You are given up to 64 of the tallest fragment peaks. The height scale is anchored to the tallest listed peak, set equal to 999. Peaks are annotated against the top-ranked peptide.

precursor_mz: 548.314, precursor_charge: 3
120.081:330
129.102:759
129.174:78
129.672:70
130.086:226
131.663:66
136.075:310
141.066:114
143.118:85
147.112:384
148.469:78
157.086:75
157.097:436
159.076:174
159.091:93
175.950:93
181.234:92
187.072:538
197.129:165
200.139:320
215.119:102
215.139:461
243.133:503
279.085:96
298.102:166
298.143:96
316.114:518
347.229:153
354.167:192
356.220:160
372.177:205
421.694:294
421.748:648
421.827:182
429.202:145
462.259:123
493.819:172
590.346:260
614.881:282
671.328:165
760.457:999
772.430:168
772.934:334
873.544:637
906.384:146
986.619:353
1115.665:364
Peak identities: [(147.112, "y_1 +K"), (347.229, "y_3 +TV"), (462.259, "y_4 +D"), (590.346, "y_5 +K"), (760.457, "y_7 +GI"), (873.544, "y_8 +I"), (986.619, "y_9 +I"), (493.819, "y_9++"), (1115.665, "y_10 +E"), (614.881, "y_11++ +L"), (772.430, "y_14++ +GEE"), (157.097, "b_2 +VG"), (130.086, "y_1-NH3"), (129.102, "a_2"), (159.076, "int. GE-CO"), (187.072, "int. GE"), (215.139, "int. EL-CO"), (243.133, "int. EL"), (298.102, "int. GEE-H2O"), (316.114, "int. GEE"), (354.167, "int. EEL-H2O"), (356.220, "int. LEI"), (372.177, "int. EEL")]
Best match: VGEELEIIGIKDTVK - very high, 99%
PTMs: none | Formula: C73H127N17O25 | Theoretical neutral mass: 1641.9189 Da | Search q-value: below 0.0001 | Measured neutral mass: 1641.920 Da | Stretches of unproven order: G9-I10, T13-V14

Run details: The proteins had been digested by trypsin. Instrument | Q Exactive.